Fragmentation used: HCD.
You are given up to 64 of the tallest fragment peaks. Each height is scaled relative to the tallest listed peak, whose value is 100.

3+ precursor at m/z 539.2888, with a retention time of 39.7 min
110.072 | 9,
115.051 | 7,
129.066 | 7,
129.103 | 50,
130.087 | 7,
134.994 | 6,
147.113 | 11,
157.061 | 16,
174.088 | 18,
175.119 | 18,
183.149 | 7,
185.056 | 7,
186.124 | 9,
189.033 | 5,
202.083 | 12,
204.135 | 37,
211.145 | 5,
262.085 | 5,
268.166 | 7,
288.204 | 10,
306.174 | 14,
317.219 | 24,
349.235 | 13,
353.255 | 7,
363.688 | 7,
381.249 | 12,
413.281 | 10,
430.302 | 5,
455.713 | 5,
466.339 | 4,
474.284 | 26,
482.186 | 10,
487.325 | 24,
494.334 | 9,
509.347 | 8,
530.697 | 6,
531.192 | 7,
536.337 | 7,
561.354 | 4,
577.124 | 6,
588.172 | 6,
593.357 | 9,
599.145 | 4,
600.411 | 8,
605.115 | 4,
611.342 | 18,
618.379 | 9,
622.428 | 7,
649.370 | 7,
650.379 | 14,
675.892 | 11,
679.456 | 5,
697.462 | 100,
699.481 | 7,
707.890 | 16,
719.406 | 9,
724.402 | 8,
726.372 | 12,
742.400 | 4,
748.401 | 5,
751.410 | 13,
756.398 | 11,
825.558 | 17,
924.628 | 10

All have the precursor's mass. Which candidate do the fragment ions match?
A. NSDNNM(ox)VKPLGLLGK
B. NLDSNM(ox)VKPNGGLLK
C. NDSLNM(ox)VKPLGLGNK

Option A: NSDNNM(ox)VKPLGLLGK. b and y ions that find a matching peak: 17 for A, 4 for B and 3 for C.

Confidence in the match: 99%
Ion assignments: [(147.11, "y1+"), (204.14, "y2+"), (317.22, "y3+"), (430.30, "y4+"), (487.33, "y5+"), (600.41, "y6+"), (697.46, "y7+"), (349.24, "y7++"), (825.56, "y8+"), (413.28, "y8++"), (924.63, "y9+"), (536.34, "y10++"), (593.36, "y11++"), (650.38, "y12++"), (707.89, "y13++"), (751.41, "y14++"), (202.08, "b2+"), (129.10, "y1-H2O+"), (130.09, "y1-NH3+"), (186.12, "y2-H2O+"), (561.35, "y11-CH4SO++"), (618.38, "y12-CH4SO++"), (675.89, "y13-CH4SO++"), (719.41, "y14-CH4SO++"), (742.40, "y14-H2O++"), (185.06, "b2-NH3+"), (726.37, "b14-H2O++"), (174.09, "a2+"), (183.15, "internal PL-CO"), (211.15, "internal PL"), (262.09, "internal NM(ox)"), (268.17, "internal PLG"), (381.25, "internal PLGL"), (494.33, "internal PLGLL")]